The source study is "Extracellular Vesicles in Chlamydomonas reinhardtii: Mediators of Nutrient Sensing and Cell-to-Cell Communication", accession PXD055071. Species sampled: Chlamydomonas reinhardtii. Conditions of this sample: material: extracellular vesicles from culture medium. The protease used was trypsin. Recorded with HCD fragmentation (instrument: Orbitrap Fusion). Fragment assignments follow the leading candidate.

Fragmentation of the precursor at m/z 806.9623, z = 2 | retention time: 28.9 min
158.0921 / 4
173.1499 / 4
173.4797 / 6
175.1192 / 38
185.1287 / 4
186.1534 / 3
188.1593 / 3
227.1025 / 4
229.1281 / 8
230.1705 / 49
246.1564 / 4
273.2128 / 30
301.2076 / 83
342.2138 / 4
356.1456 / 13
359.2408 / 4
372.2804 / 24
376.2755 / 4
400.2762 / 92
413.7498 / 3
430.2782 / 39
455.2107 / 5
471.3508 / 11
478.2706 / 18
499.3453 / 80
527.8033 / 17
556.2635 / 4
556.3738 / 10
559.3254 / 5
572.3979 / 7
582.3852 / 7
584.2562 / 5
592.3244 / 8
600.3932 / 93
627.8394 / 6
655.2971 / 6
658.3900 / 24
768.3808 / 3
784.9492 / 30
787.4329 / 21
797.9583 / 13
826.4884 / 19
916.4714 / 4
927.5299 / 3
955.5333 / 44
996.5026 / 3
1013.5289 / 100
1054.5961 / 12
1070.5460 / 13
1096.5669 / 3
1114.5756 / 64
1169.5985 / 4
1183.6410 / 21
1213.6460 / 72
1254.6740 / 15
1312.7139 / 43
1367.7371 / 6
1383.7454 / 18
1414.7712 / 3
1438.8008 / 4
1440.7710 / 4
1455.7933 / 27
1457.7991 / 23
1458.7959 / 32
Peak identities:
  175.12 y1
  246.16 y2
  359.24 y3
  430.28 y4
  559.33 y5
  658.39 y6
  787.43 y7
  916.47 y8
  1013.53 y9
  1114.58 y10
  1213.65 y11
  1312.71 y12
  301.21 b1
  400.28 b2
  499.35 b3
  600.39 b4
  826.49 b6
  955.53 b7
  1054.60 b8
  1183.64 b9
  1254.67 b10
  1438.80 b12
  158.09 y1-17
  229.13 y2-17
  342.21 y3-17
  996.50 y9-17
  1096.57 y10-18
  582.39 b4-18
  273.21 a1
  372.28 a2
  471.35 a3
  572.40 a4
  927.53 a7
  797.96 p-18^2+
  185.13 int(AL)
  227.10 int(PE)
  356.15 int(PEE)
  455.21 int(PEEV)
  584.26 int(PEEVE)
  655.30 int(PEEVEA)
  230.17 whole tag
ID: [TMT6plex]-AVVTPEEVEALAR
ID confidence: 99%
Modified residues: a TMT 6/10/11-plex tag on the N-terminus | Elemental formula: C68[13C]4H122N17[15N]O23 | Precursor mass error: +4.1 ppm | Source protein: Uncharacterized protein (CHLRE_06g262850v5, A8HX77) | Location: 130-142 | Organism: Chlamydomonas reinhardtii | Observed mass: 1611.910 Da | Stretches of unproven order: none